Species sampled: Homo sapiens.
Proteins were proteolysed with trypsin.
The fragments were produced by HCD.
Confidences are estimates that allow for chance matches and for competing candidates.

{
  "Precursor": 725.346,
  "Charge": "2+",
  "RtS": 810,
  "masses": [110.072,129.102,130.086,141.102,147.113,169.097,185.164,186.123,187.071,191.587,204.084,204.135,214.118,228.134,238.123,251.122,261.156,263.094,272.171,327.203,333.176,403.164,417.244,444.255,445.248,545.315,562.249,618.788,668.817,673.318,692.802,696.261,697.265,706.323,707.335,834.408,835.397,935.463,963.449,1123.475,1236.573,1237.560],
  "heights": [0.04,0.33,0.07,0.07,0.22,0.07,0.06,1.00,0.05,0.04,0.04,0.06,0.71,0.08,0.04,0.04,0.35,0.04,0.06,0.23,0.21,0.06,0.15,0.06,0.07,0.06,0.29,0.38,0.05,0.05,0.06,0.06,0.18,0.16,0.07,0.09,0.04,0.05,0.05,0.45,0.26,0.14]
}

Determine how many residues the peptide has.
Residue count: 13.

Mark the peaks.
y1-H2O = 129.102, y1-NH3 = 130.086, y1 = 147.113, a2 = 186.123, internal-EG = 187.071, y2 = 204.135, b2 = 214.118, y3 = 261.156, b3 = 327.203, internal-IC[Carbamidomethyl]E = 403.164, y5 = 417.244, y10^2 = 562.249, y11^2 = 618.788, y7 = 706.323, y8 = 834.408, y9 = 963.449, y10 = 1123.475, y11 = 1236.573

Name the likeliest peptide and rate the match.
NVIC[Carbamidomethyl]EKC[Carbamidomethyl]EGVGGK
Conf.: high, 99%

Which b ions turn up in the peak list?
b2 and b3.

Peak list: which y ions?
y1, y2, y3, y5, y7, y8, y9, y10 and y11.

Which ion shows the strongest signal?
m/z 186.123 is identified as a2, representing the first 2 residues (NV), charge 1+, minus CO.

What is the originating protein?
DnaJ homolog subfamily A member 4 (DNAJA4, Q8WW22), residues 132 to 144.